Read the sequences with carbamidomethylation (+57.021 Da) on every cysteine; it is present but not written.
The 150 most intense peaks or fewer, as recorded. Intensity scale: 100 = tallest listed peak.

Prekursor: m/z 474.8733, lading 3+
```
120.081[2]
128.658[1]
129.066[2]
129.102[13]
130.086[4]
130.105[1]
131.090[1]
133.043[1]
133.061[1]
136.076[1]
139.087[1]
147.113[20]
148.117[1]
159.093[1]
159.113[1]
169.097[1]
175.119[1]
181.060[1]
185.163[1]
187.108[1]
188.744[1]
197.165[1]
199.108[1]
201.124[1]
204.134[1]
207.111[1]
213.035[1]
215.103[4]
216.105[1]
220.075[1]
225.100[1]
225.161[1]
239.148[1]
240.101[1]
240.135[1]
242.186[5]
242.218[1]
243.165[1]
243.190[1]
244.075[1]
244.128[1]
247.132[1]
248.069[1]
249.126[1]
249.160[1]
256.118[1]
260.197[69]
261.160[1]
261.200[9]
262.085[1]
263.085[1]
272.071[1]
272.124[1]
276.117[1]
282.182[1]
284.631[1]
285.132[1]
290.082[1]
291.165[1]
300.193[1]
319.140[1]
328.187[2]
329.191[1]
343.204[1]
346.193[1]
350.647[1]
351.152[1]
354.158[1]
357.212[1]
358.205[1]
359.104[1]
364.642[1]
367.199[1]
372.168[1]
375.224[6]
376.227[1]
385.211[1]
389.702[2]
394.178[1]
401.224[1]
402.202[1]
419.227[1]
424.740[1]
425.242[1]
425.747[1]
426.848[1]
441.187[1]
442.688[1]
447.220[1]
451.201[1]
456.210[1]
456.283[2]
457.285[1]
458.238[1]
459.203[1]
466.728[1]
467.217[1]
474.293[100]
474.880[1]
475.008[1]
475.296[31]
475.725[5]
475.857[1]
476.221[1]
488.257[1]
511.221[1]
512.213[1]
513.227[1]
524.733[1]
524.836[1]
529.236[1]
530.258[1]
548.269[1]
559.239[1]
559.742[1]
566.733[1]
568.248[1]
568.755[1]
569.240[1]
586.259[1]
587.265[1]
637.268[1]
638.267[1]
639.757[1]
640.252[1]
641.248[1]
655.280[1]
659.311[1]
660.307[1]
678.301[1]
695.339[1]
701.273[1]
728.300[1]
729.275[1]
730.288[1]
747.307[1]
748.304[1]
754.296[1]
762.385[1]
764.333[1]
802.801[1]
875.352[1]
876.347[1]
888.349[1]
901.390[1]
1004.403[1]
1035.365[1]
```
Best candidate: (pyro)-QRENGCFEQSGK
Estimated confidence: tentative, 60%
Alternative assignments: none close
Ion assignments: 147.113 [y1], 204.134 [y2], 291.165 [y3], 419.227 [y4], 548.269 [y5], 695.339 [y6], 511.221 [b4], 256.118 [b4++], 568.248 [b5], 284.631 [b5++], 364.642 [b6++], 875.352 [b7], 1004.403 [b8], 566.733 [b9++], 129.102 [y1-H2O], 130.086 [y1-NH3], 187.108 [y2-NH3], 402.202 [y4-NH3], 530.258 [y5-H2O], 678.301 [y6-NH3], 569.240 [y10-H2O++], 276.117 [b5-NH3++], 120.081 [immonium F], 133.043 [immonium C(cam)], 130.105 [y1-H2O isotope], 131.090 [y1-NH3 isotope], 148.117 [y1 isotope], 876.347 [b7 isotope]

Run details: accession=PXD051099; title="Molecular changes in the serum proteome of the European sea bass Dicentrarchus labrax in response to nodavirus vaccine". The biological material was derived from Dicentrarchus labrax. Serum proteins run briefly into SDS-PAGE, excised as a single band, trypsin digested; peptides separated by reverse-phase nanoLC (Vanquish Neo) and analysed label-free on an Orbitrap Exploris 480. Sample details: material: blood serum. Proteolysis was carried out with trypsin. The spectra were recorded on Orbitrap Exploris 480.